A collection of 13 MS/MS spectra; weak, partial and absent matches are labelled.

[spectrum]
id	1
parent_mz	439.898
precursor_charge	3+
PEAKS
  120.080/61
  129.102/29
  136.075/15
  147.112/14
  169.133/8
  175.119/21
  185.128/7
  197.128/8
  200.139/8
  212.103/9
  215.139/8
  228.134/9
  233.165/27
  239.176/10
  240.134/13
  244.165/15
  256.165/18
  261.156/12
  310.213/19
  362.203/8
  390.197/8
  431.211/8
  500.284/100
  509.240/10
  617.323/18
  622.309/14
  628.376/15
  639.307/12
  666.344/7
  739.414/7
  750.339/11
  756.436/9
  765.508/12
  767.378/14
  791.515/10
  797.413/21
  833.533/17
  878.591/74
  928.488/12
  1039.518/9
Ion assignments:
y4: 500.284
imm F: 120.080
a2: 233.165
y1: 175.119
y5: 628.376
y8: 928.488
b2: 261.156
y6: 756.436
y9-18: 1039.518
internal PV: 197.128
internal PV-28: 169.133
a3: 362.203
b3: 390.197
y6-17: 739.414
Possible peptides: {"FLEGDQKPVER": "very strong"}

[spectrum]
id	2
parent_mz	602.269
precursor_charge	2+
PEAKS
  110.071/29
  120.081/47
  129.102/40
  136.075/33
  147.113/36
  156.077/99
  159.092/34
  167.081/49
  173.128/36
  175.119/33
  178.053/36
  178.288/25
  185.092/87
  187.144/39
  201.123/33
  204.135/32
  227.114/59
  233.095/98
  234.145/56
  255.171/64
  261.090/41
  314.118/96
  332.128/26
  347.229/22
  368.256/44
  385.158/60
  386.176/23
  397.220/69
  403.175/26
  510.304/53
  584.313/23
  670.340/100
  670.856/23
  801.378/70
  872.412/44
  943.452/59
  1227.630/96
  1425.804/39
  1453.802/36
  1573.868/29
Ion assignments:
y6: 670.340
y1: 156.077
a2: 233.095
b3-18: 314.118
y7: 801.378
y4: 397.220
b4-18: 385.158
y2: 227.114
y9: 943.452
y5: 510.304
y8: 872.412
b2: 261.090
imm H: 110.071
b3: 332.128
Possible peptides: {"EMAAMC[+57.0215]LGLAH": "very strong"}

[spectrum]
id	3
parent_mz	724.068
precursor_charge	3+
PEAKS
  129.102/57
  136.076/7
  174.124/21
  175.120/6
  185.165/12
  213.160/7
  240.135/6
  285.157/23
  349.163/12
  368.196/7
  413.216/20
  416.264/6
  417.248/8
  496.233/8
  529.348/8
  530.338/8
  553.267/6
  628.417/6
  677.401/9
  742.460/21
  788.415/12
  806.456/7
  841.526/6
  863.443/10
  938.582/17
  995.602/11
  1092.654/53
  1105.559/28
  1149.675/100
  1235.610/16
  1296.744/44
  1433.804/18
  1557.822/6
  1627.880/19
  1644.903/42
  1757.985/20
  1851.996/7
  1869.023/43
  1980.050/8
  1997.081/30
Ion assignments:
y11: 1149.675
a1: 129.102
y10: 1092.654
y12: 1296.744
y17-17: 1869.023
y15: 1644.903
y18-17: 1997.081
b2: 285.157
y6: 742.460
y16: 1757.985
b3: 413.216
y15-17: 1627.880
y13: 1433.804
y8: 938.582
internal VI-28: 185.165
internal PNH: 349.163
y9: 995.602
internal PNHF: 496.233
y4: 529.348
internal GPVN: 368.196
internal VI: 213.160
y1: 175.120
y3: 416.264
y5: 628.417
y7: 841.526
Possible peptides: {"[+57.0215]-VQQLPNHFGPGPVNVILQR": "moderate"}

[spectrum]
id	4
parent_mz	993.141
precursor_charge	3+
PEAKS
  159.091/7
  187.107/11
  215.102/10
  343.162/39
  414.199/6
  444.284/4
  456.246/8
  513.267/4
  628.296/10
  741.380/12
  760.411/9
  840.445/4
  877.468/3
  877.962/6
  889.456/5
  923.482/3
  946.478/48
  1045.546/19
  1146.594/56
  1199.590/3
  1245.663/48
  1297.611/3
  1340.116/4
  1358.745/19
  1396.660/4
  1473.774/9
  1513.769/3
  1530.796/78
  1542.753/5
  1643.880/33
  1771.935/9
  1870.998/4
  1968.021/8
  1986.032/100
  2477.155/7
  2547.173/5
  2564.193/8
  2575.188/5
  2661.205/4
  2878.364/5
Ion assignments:
y10: 1146.594
y11: 1245.663
a2: 187.107
b2: 215.102
Possible peptides: {"DVVRHMRSTDSQC[+57.0215]GTVIDVNIDC[+57.0215]AVK selected as M+2": "very weak", "DVVRHMRSTDSQ[+0.9840]C[+57.0215]GTVIDVNIDC[+57.0215]AVK selected as M+1": "very weak"}
Either deamidation, or the instrument picked a heavier isotope.

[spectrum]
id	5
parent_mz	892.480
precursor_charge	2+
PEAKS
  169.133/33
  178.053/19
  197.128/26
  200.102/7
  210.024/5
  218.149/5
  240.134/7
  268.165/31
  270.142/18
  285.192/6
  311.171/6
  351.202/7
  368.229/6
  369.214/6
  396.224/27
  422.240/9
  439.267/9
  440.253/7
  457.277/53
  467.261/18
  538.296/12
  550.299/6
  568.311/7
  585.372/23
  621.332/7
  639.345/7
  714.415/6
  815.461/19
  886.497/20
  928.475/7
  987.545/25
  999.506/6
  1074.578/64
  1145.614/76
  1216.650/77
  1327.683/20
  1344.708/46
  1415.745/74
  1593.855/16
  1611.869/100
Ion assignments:
y17: 1611.869
y13: 1216.650
y12: 1145.614
y15: 1415.745
y11: 1074.578
y5: 457.277
y14: 1344.708
internal PV-28: 169.133
internal APV: 268.165
internal PVAQ: 396.224
internal PV: 197.128
y10: 987.545
y6: 585.372
y9: 886.497
b14: 1327.683
y8: 815.461
internal PVAQA: 467.261
b3: 270.142
y17-18: 1593.855
internal PVAQAA: 538.296
b5-18: 422.240
b5: 440.253
b7-18: 621.332
b4-18: 351.202
internal PAA: 240.134
internal AQ: 200.102
b7: 639.345
b6: 568.311
b4: 369.214
internal KPAA: 368.229
y7: 714.415
internal PAAA: 311.171
b6-18: 550.299
y2: 218.149
Possible peptides: {"TAPVAQAASTATEKPAAAK": "very strong"}

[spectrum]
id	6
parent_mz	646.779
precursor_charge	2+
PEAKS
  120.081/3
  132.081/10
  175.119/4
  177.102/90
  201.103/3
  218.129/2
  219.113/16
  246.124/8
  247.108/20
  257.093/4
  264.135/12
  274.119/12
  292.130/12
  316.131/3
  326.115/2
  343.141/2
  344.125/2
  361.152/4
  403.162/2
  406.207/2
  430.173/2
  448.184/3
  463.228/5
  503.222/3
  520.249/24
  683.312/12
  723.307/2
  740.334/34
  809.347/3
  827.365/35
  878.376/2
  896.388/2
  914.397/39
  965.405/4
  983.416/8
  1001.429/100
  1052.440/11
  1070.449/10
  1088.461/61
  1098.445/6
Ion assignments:
y11: 1001.429
a1: 177.102
y12: 1088.461
y10: 914.397
y9: 827.365
y8: 740.334
y6: 520.249
y7: 683.312
b2: 292.130
b2-18: 274.119
a2: 264.135
y12-18: 1070.449
y11-18: 983.416
y5: 463.228
b3-18: 361.152
y1: 175.119
b4-18: 448.184
y6-17: 503.222
imm F: 120.081
y10-18: 896.388
y4: 406.207
y8-17: 723.307
Possible peptides: {"[+57.0215]-FSSSSGYGGGSSR": "moderate"}

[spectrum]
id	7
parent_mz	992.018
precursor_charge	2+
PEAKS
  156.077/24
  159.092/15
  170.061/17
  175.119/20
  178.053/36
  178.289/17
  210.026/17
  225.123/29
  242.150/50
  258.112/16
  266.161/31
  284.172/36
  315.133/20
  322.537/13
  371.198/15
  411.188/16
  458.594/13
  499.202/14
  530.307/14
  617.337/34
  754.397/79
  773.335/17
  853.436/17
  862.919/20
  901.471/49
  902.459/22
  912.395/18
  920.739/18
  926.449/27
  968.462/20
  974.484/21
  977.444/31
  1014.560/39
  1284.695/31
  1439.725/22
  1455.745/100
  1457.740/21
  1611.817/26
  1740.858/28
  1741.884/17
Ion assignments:
y13: 1455.745
y6: 754.397
b2: 242.150
y7: 901.471
y8: 1014.560
y2: 284.172
y5: 617.337
y2-18: 266.161
y11: 1284.695
b2-17: 225.123
y16: 1740.858
y17-17^2: 926.449
y15: 1611.817
b10: 968.462
b4-17: 411.188
b3: 371.198
y4: 530.307
Possible peptides: {"IQEGVGNGNVLFHSFVHK selected as M+1": "very strong"}

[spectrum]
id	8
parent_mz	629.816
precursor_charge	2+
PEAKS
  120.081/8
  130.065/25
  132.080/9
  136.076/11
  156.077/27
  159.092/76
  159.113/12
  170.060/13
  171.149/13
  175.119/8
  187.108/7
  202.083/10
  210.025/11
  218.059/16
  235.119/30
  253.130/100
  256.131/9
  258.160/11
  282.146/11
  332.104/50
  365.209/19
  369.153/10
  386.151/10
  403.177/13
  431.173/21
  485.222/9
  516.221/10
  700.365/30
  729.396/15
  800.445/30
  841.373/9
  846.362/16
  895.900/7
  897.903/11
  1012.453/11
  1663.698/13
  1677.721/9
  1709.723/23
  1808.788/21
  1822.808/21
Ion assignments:
y2: 253.130
b3: 332.104
y2-18: 235.119
y1: 156.077
b4: 431.173
b2: 218.059
y6: 729.396
a4: 403.177
imm Y: 136.076
Possible peptides: {"C[+57.0215]GNVVYISIPH": "very strong"}

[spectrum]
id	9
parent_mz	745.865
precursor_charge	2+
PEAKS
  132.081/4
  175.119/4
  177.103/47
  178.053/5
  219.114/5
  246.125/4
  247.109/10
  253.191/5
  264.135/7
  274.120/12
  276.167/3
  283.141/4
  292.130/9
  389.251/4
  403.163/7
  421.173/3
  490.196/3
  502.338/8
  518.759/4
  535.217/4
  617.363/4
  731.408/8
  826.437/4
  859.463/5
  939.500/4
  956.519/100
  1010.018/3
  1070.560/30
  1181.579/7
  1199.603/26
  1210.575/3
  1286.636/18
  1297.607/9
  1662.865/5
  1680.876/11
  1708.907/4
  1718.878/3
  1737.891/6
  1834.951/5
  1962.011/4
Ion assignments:
y8: 956.519
a1: 177.103
y9: 1070.560
y10: 1199.603
y11: 1286.636
b2-18: 274.120
b2: 292.130
y4: 502.338
y6: 731.408
b3-18: 403.163
a2: 264.135
y7: 859.463
y1: 175.119
b4: 535.217
y5: 617.363
y3: 389.251
y8-17: 939.500
y2: 276.167
b3: 421.173
Possible peptides: {"[+57.0215]-FSENPQNDLLTR": "strong"}

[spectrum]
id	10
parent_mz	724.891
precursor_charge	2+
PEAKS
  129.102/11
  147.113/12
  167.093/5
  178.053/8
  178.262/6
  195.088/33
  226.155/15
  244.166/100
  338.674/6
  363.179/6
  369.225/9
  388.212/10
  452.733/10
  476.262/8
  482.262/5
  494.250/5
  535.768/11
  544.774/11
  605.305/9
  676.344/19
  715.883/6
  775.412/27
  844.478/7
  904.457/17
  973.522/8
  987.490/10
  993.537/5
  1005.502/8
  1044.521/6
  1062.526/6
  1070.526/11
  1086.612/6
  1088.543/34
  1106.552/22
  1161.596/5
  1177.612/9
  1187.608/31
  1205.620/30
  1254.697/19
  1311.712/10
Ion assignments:
y2: 244.166
b11-18: 1088.543
b2: 195.088
b12-18: 1187.608
b12: 1205.620
b8: 775.412
b11: 1106.552
y12: 1254.697
b7: 676.344
b9: 904.457
y2-18: 226.155
y1: 147.113
b11-18^2: 544.774
y1-18: 129.102
b8^2: 388.212
b10-18: 987.490
y13: 1311.712
b9^2: 452.733
b6: 605.305
b10: 1005.502
b5: 476.262
y9: 973.522
y8: 844.478
precursor-18^2: 715.883
y10: 1086.612
b4: 363.179
b7^2: 338.674
b10-18^2: 494.250
a2: 167.093
internal PALEA: 482.262
Possible peptides: {"HGPALEAVETTVPK": "very strong"}

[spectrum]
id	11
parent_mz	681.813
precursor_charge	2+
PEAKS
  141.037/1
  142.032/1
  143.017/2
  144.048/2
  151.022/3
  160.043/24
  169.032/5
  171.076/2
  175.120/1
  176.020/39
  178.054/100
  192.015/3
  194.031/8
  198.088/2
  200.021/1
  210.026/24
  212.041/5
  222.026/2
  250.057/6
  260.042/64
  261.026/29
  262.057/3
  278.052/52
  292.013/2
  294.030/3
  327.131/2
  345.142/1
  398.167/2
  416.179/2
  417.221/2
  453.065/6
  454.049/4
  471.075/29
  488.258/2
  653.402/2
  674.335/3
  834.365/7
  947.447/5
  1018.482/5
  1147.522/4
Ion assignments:
y7: 834.365
y9: 1018.482
y8: 947.447
y10: 1147.522
y6: 674.335
y5: 488.258
y4: 417.221
b2-18: 198.088
b3-18: 327.131
b4: 416.179
b4-18: 398.167
b3: 345.142
y1: 175.120
Possible peptides: {"[+57.0215]-GTEALC[+57.0215]WAGGQR": "very weak"}

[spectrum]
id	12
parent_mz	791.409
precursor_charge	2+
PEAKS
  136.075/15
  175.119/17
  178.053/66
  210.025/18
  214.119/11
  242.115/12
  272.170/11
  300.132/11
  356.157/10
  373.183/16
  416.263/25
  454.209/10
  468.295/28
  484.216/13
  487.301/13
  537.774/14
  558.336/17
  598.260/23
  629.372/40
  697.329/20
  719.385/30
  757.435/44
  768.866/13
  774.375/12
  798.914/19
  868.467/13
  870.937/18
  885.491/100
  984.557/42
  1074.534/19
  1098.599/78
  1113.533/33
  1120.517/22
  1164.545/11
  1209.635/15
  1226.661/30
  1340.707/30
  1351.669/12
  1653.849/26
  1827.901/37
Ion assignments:
y9: 885.491
y11: 1098.599
y8: 757.435
y10: 984.557
y7: 629.372
y12: 1226.661
y14^2: 719.385
y13: 1340.707
y4: 416.263
b5: 598.260
b6: 697.329
y6: 558.336
y1: 175.119
y12-17: 1209.635
y5: 487.301
b4: 484.216
y9-17: 868.467
b2: 242.115
a2: 214.119
b3: 356.157
internal PNQN: 454.209
Possible peptides: {"[+57.0215]-SPNQNVQQAAAGALR": "strong"}

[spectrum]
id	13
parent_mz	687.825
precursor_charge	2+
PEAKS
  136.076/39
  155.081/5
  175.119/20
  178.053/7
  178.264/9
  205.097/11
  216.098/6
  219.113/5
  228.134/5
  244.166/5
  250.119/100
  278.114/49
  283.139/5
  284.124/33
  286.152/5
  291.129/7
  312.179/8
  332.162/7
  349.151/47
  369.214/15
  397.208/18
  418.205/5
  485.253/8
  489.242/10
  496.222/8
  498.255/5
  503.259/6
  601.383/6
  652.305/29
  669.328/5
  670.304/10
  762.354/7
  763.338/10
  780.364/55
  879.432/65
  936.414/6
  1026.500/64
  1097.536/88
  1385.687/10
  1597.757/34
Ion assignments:
a2: 250.119
y9: 1097.536
y7: 879.432
y8: 1026.500
y6: 780.364
b2: 278.114
b3: 349.151
imm Y: 136.076
y5: 652.305
y1: 175.119
y4: 489.242
y6-17: 763.338
b4: 496.222
y6-18: 762.354
y2-18: 286.152
internal VQ: 228.134
y3: 418.205
internal AF: 219.113
Possible peptides: {"[+57.0215]-GYAFVQYANER": "moderate"}

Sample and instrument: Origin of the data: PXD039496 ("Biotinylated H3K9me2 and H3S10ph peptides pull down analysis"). The origin of the sample is Mus musculus. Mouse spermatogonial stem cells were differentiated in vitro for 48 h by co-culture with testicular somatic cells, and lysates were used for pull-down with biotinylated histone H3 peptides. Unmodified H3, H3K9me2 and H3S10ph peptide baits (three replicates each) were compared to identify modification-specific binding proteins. The protease here was trypsin. Spectra were acquired on Orbitrap Fusion Lumos. These are deconvoluted peaks, so an ion of higher charge, the precursor included, can appear at its 1+ m/z.